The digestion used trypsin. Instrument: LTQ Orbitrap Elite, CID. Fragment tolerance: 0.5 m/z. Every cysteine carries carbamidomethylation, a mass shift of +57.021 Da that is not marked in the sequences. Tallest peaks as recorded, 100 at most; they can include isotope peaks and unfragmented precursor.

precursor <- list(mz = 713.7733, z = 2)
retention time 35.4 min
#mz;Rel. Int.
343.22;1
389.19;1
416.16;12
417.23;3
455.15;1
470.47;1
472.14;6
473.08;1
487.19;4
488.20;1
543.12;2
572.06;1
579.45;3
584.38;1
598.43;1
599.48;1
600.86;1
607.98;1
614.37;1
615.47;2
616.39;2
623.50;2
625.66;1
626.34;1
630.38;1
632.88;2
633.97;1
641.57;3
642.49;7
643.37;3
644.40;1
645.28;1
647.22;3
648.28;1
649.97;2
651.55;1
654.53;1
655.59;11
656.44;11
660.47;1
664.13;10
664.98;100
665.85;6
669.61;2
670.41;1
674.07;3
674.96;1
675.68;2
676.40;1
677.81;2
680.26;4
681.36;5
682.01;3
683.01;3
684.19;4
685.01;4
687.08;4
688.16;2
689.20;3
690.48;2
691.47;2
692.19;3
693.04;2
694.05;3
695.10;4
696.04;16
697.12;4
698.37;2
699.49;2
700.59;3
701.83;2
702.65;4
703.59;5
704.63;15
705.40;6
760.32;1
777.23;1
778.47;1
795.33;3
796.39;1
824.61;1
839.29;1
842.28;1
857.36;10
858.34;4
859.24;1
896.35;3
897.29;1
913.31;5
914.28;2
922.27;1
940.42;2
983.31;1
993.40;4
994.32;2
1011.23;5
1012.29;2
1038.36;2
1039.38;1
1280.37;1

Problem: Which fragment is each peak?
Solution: 416.16: y4; 487.19: y5; 616.39: y6; 857.36: y9; 1038.36: y10; 1011.23: b10; 940.42: y10-H3PO4; 472.14: b5-H3PO4; 842.28: b9-H3PO4; 913.31: b10-H3PO4; 664.98: precursor-H3PO4^2+; 704.63: precursor-H2O^2+; 417.23: y4 M+1; 473.08: b5-H3PO4 M+1; 488.20: y5 M+1; 858.34: y9 M+1; 914.28: b10-H3PO4 M+1; 1012.29: b10 M+1; 1039.38: y10 M+1

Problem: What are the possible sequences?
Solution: SGDET[Phospho]PGSEAPGDK, probability 95%

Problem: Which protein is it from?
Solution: Heterogeneous nuclear ribonucleoprotein U-like protein 2 (Hnrnpul2, Q00PI9), residues 159 to 172 (not unique: other genes encoding it, 2).

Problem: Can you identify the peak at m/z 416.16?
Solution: The ion observed at m/z 416.16 is y4. It represents the last 4 residues (PGDK), charge 1+.